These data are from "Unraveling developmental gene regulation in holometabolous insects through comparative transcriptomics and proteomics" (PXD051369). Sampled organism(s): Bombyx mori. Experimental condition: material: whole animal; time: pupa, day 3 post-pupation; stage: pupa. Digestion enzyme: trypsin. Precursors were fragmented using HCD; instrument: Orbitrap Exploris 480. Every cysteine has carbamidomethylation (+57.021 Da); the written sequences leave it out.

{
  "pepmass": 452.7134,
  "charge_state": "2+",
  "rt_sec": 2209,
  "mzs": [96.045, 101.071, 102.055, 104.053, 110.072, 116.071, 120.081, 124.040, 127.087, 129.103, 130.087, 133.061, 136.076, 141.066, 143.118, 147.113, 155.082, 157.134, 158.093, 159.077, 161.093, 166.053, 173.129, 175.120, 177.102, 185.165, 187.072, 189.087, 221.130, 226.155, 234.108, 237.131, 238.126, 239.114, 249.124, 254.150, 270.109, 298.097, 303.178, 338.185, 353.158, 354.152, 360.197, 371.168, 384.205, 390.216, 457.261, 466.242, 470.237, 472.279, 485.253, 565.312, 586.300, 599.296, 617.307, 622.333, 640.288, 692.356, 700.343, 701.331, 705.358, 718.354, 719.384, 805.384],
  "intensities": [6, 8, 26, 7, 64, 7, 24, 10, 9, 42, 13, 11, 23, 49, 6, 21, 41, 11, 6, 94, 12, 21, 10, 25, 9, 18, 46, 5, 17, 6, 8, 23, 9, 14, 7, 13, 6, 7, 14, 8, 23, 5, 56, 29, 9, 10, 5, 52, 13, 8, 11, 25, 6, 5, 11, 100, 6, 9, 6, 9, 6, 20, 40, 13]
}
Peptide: GETFVHTN - 0.99
Mods: none
Chemical formula: C39H57N11O14
Share of listed intensity explained: 34%
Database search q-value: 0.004
Precursor neutral mass: 903.412 Da
Specificity: one end was not made by the enzyme
Residues the ladder does not order: G1-E2
Marked peaks:
102.06  immonium E
110.07  immonium H
120.08  immonium F
133.06  y1
159.08  a2
187.07  b2
234.11  y2
270.11  b3-H2O
338.19  int(VHT)
353.16  y3-H2O
371.17  y3
384.21  int(FVH)
470.24  y4
485.25  int(TFVH)
599.30  y5-H2O
617.31  y5
700.34  y6-H2O
701.33  y6-NH3
718.35  y6